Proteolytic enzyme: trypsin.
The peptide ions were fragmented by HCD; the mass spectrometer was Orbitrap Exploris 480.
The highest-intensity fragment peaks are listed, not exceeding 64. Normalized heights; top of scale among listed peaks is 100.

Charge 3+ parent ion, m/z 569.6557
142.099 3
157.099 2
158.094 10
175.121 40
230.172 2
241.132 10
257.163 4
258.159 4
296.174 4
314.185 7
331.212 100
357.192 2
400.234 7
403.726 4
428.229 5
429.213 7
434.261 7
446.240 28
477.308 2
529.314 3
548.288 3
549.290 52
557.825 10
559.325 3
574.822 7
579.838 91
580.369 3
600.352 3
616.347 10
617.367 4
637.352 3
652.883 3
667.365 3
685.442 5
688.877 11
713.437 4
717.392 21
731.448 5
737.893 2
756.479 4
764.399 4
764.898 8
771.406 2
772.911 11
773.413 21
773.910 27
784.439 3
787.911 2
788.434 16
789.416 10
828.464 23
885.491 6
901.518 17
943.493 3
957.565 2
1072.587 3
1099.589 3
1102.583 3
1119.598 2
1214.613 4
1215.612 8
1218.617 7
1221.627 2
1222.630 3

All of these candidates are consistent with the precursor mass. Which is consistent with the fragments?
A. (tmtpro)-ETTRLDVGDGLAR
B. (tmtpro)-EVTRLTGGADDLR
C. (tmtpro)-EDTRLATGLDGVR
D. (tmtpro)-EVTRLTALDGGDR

Option C, (tmtpro)-EDTRLATGLDGVR. b and y ions with a match: 3 for A, 3 for B, 16 for C and 3 for D.

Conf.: 99%
Peak annotations: 175.121: y1; 331.212: y3; 446.240: y4; 559.325: y5; 616.347: y6; 717.392: y7; 788.434: y8; 901.518: y9; 529.314: y10++; 579.838: y11++; 637.352: y12++; 434.261: b1; 549.290: b2; 403.726: b4++; 574.822: b8++; 688.877: b10++; 158.094: y1-NH3; 257.163: y2-NH3; 314.185: y3-NH3; 428.229: y4-H2O; 429.213: y4-NH3; 771.406: y8-NH3; 789.416: b4-NH3; 157.099: int GV; 258.159: int TR